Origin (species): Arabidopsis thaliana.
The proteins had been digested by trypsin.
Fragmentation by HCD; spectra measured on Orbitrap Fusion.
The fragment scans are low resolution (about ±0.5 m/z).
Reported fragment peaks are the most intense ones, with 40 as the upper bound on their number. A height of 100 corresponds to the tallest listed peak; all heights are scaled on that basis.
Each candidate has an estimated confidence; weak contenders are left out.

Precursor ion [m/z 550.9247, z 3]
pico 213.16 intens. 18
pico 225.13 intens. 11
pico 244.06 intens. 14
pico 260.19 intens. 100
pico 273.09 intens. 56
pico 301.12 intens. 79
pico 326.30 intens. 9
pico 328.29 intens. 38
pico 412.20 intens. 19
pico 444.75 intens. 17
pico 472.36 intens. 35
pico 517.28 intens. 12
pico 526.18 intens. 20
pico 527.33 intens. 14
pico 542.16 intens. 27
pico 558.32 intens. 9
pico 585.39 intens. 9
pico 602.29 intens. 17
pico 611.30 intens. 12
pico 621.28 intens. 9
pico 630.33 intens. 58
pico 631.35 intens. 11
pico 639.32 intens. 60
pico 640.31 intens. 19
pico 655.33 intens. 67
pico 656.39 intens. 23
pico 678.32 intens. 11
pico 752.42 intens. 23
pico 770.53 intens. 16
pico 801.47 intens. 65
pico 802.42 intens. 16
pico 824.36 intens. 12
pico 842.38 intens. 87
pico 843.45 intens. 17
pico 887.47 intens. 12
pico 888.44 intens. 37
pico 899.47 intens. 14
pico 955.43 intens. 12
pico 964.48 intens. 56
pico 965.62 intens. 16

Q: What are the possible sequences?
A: SHEGDLLEDPANEPK - 0.99

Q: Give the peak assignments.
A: 655.33 is y(6); 639.32 is b(6); 328.29 is y(6)(2+); 656.39 is y(6)+i; 752.42 is b(7); 526.18 is b(5); 640.31 is b(6)+i; 770.53 is y(7); 899.47 is y(8); 244.06 is y(2); 611.30 is a(6); 225.13 is b(2); 326.30 is a(3); 621.28 is b(6)-H2O or y(11)(2+); 558.32 is y(5)